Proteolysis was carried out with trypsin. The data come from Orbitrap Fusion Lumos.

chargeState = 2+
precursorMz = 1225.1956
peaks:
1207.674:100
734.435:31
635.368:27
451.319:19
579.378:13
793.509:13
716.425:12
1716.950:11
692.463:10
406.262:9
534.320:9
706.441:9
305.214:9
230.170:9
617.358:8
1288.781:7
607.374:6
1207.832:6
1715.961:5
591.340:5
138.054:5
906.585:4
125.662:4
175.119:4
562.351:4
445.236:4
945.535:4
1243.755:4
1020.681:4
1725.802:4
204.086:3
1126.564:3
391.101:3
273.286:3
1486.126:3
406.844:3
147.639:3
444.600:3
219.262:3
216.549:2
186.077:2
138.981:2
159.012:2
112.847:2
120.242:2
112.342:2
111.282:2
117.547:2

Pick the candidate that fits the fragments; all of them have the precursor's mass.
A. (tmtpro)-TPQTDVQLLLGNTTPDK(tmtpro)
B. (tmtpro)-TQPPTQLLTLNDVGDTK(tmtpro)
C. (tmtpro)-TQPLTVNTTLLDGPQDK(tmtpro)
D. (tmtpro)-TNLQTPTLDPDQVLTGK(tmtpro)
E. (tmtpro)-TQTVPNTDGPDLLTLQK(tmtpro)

E, (tmtpro)-TQTVPNTDGPDLLTLQK(tmtpro).

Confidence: 99%
Ion assignments: y1 +K(tmtpro) (451.319) | y2 +Q (579.378) | y3 +L (692.463) | y4 +T (793.509) | y9 (1288.781) | y13 (1715.961) | b1 +(tmtpro)-T (406.262) | b2 +Q (534.320) | b3 +T (635.368) | b4 +V (734.435) | b6 +PN (945.535) | y2-NH3 (562.351) | b3-H2O (617.358) | b4-H2O (716.425) | a3 (607.374) | a4 (706.441) | cleaved tag (305.214)